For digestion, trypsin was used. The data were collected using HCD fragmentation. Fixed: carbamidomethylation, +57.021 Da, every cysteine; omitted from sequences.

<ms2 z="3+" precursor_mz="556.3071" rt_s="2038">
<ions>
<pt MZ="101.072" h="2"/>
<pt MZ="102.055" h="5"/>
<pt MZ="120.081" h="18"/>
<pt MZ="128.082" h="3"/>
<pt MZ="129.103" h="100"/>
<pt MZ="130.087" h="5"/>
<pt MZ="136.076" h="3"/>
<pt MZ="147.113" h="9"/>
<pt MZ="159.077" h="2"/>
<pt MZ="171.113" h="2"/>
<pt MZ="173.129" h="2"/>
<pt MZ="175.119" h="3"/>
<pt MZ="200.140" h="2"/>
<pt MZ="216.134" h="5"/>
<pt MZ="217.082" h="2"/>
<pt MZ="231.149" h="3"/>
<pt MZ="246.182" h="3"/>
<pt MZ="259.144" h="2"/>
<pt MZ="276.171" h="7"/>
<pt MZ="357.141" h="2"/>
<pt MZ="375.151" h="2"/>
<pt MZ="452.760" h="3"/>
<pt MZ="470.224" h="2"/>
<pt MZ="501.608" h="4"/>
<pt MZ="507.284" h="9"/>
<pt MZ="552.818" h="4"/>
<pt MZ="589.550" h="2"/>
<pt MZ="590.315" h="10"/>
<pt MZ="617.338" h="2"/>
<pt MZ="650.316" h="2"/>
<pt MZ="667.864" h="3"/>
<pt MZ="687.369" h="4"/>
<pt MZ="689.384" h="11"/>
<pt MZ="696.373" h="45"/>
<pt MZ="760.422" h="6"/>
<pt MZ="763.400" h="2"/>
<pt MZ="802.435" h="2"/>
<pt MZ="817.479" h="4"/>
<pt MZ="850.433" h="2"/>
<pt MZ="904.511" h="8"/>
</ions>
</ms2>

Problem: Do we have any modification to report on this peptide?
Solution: The answer is no.

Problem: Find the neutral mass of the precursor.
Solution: Take the m/z, subtract 1.00728, multiply what remains by 3, and you get 1665.899 Da.

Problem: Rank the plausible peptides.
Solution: FKGTESISKVSEQVK
How sure: 99%

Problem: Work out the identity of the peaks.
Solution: y1-H2O 129.103 | y13^2 696.373 | immonium F 120.081 | y6 689.384 | y5 590.315 | y1 147.113 | y14^3 507.284 | y8 904.511 | b2 276.171 | y14^2 760.422 | y1-NH3 130.087 | immonium E 102.055 | int(SK) 216.134 | y13-H2O^2 687.369 | y7 817.479 | y10^2 552.818 | y2 246.182 | y8^2 452.760 | y12^2 667.864 | y11^2 617.338 | b2-NH3 259.144 | int(GT) 159.077 | immonium Q 101.072 | b8 850.433 | int(ES) 217.082 | b6 650.316 | b7 763.400 | int(GTES) 375.151